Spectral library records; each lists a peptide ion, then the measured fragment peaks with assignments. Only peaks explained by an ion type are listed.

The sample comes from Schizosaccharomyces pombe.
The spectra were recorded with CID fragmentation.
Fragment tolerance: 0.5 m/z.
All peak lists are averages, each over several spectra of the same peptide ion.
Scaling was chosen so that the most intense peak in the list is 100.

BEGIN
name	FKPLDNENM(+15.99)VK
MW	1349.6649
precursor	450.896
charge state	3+
| Mass | rel_int [%] | Ion |
| :--- | :--- | :--- |
| 147.00 | 8 | y1 |
| 246.10 | 10 | y2 |
| 276.20 | 19 | b2 |
| 358.10 | 20 | b6²⁺ |
| 375.70 | 14 | y6²⁺ |
| 422.60 | 34 | b7²⁺ |
| 507.20 | 99 | y4 |
| 508.30 | 20 | y4+i |
| 538.20 | 100 | y9²⁺ |
| 602.50 | 18 | y10²⁺ |
| 636.30 | 36 | y5 |
| 637.20 | 10 | y5+i |
| 715.30 | 9 | b6 |
| 750.30 | 7 | y6 |
END
Chance of being right: 0.99

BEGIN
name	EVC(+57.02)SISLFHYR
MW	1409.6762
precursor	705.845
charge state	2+
| Mass | rel_int [%] | Ion |
| :--- | :--- | :--- |
| 338.30 | 7 | y2 |
| 371.20 | 5 | b3-H2O |
| 475.30 | 17 | y3 |
| 591.80 | 26 | y9²⁺ |
| 622.30 | 24 | y4 |
| 623.30 | 6 | y4+i |
| 658.40 | 4 | b6-H2O |
| 676.40 | 4 | b6 |
| 697.10 | 100 | prec-H2O²⁺ |
| 735.50 | 11 | y5 |
| 736.40 | 5 | y5+i |
| 822.40 | 43 | y6 |
| 823.60 | 12 | y6+i |
| 935.50 | 8 | y7 |
| 1022.60 | 13 | y8 |
| 1073.50 | 6 | b9 |
END
Chance of being right: 0.99

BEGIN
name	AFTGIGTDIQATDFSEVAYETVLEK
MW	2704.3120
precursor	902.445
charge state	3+
| Mass | rel_int [%] | Ion |
| :--- | :--- | :--- |
| 389.20 | 15 | y3 |
| 488.40 | 25 | y4 |
| 489.40 | 5 | y4+i |
| 490.30 | 7 | b5 |
| 589.40 | 20 | y5 |
| 718.40 | 18 | y6 |
| 719.70 | 8 | b14²⁺ |
| 754.50 | 6 | b15-H2O²⁺ |
| 818.90 | 15 | b16-H2O²⁺ |
| 827.90 | 11 | b16²⁺ |
| 858.50 | 11 | b9-H2O |
| 863.50 | 12 | y7-H2O |
| 868.40 | 12 | b17-H2O²⁺ |
| 877.40 | 29 | b17²⁺ |
| 881.40 | 50 | y7 |
| 882.50 | 13 | y7+i |
| 913.00 | 18 | b18²⁺ |
| 934.40 | 7 | y8-H2O |
| 952.50 | 32 | y8 |
| 953.60 | 8 | y8+i |
| 986.40 | 7 | b10-H2O |
| 994.50 | 18 | b19²⁺ |
| 1004.50 | 11 | b10 |
| 1050.10 | 9 | b20-H2O²⁺ |
| 1051.50 | 16 | y9 |
| 1059.10 | 18 | b20²⁺ |
| 1075.40 | 9 | b11 |
| 1108.70 | 22 | y20²⁺ |
| 1109.70 | 64 | b21²⁺ |
| 1150.20 | 100 | b22-H2O²⁺ |
| 1165.10 | 6 | y21²⁺ |
| 1176.50 | 9 | b12 |
| 1215.50 | 44 | b23²⁺ |
| 1271.40 | 9 | b24-H2O²⁺ |
| 1280.00 | 27 | b24²⁺ |
| 1291.50 | 7 | b13 |
| 1654.70 | 7 | b16 |
END
Chance of being right: 0.99

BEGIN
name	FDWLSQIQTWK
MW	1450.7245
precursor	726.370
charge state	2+
| Mass | rel_int [%] | Ion |
| :--- | :--- | :--- |
| 333.20 | 6 | y2 |
| 434.20 | 24 | y3 |
| 435.30 | 3 | y3+i |
| 449.10 | 14 | b3 |
| 534.30 | 7 | a4 |
| 544.30 | 8 | b4-H2O or y4-H2O |
| 562.30 | 43 | y4 |
| 563.30 | 4 | y4+i |
| 586.50 | 11 | y9-H2O²⁺ |
| 595.40 | 19 | y9²⁺ |
| 631.20 | 4 | b5-H2O |
| 649.30 | 6 | b5 |
| 675.40 | 19 | y5 |
| 676.40 | 4 | y5+i |
| 717.50 | 43 | prec-H2O²⁺ |
| 759.30 | 4 | b6-H2O |
| 777.20 | 10 | b6 |
| 803.40 | 15 | y6 |
| 872.30 | 10 | b7-H2O |
| 890.40 | 100 | y7 |
| 891.40 | 15 | y7+i |
| 1000.50 | 5 | b8-H2O |
| 1001.60 | 4 | b8-H2O+i |
| 1003.50 | 16 | y8 |
| 1018.40 | 17 | b8 |
| 1019.50 | 5 | b8+i |
| 1101.50 | 3 | b9-H2O |
| 1102.30 | 3 | b9-H2O+i |
| 1119.50 | 7 | b9 |
| 1189.50 | 5 | y9 |
END
Chance of being right: 0.99

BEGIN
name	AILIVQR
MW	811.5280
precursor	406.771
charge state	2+
| Mass | rel_int [%] | Ion |
| :--- | :--- | :--- |
| 157.10 | 15 | y1-H2O or a2 |
| 175.20 | 8 | y1 |
| 185.10 | 22 | b2 |
| 298.20 | 16 | b3 |
| 303.20 | 8 | y2 |
| 314.70 | 14 | y5²⁺ |
| 371.30 | 2 | y6²⁺ |
| 397.50 | 12 | prec-H2O²⁺ |
| 402.40 | 7 | y3 |
| 510.40 | 7 | b5 |
| 511.40 | 1 | b5+i |
| 515.40 | 37 | y4 |
| 516.40 | 2 | y4+i |
| 628.40 | 100 | y5 |
| 629.40 | 6 | y5+i |
| 638.40 | 5 | b6 |
END
Chance of being right: 0.99